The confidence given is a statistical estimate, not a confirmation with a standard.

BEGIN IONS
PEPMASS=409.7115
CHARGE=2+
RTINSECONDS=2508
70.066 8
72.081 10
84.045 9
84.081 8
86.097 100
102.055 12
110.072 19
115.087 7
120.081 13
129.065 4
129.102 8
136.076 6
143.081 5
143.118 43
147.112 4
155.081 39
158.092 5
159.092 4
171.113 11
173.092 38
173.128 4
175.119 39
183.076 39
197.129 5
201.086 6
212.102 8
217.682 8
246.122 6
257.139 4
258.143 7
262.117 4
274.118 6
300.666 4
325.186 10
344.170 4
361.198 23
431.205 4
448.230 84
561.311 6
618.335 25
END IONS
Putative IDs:
  EAGLSWR - 99%
Mods: none | Monoisotopic mass: 817.4083 Da | Precursor error: +0.2 ppm | Backbone bonds with an ion: 5 of 6 | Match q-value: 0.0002 | Source protein: Eukaryotic translation initiation factor 4 gamma 1 (Eif4g1, Q6NZJ6) | Organism: Mus musculus | Measured neutral mass: 817.408 Da | Order taken from the database: E1-A2
Labelled peaks:
y1	175.12
y2	361.20
y3	448.23
y4	561.31
y5	618.34
b2	201.09
y1-NH3	158.09
y2-NH3	344.17
y3-NH3	431.21
y5-H2O 2+	300.67
b2-H2O	183.08
a1	102.06
a2	173.09
AG internal	129.07
GL-CO internal	143.12
GL internal	171.11
SW-CO internal	246.12
GLS internal	258.14
SW internal	274.12
Imm-E-H2O	84.05
Imm-L/I	86.10
Imm-W	159.09

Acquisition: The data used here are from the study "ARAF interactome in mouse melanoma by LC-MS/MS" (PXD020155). The sample is from Mus musculus. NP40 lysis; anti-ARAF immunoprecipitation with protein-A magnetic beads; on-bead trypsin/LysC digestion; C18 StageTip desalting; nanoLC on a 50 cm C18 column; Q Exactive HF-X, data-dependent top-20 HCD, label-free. The sample: strain: NRAS-mutated mouse melanoma cells; material: cultured melanoma cells; medium: HAM F-12 with 10% fetal bovine serum; extract: anti-ARAF immunoprecipitation, on-bead tryptic digest. Digestion enzyme: trypsin. Acquisition: HCD on Q Exactive HF-X.